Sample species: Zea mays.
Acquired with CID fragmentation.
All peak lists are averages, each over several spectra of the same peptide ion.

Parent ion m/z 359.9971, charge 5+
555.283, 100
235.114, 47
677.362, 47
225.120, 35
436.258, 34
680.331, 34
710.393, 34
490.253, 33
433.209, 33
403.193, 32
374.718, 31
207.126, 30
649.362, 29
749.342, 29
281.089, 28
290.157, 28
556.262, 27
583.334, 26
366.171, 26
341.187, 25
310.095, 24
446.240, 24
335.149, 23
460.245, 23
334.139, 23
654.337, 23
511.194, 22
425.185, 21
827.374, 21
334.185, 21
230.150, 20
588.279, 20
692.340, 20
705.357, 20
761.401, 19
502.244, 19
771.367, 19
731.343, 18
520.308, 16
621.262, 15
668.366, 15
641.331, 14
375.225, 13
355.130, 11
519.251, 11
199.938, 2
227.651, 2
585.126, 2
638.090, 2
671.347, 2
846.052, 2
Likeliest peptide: TKPHVNVGTLGHVDHGK
Match probability: 90%
Also possible: none found
Calculated monoisotopic mass: 1794.9489 Da
Cleavages seen: 6 of 16
Order taken from the database: T1-K2, P3-N6, V7-L10, V13-D14, H15-K17
Identified fragments: 230.150 [b2]; 334.185 [int. PHV]; 341.187 [y3]; 366.171 [y7-H2O++]; 446.240 [b4-H2O]; 502.244 [y10-NH3++]; 555.283 [y5]; 649.362 [a6]; 677.362 [b6]; 692.340 [y6]; 731.343 [y7-H2O]; 749.342 [y7]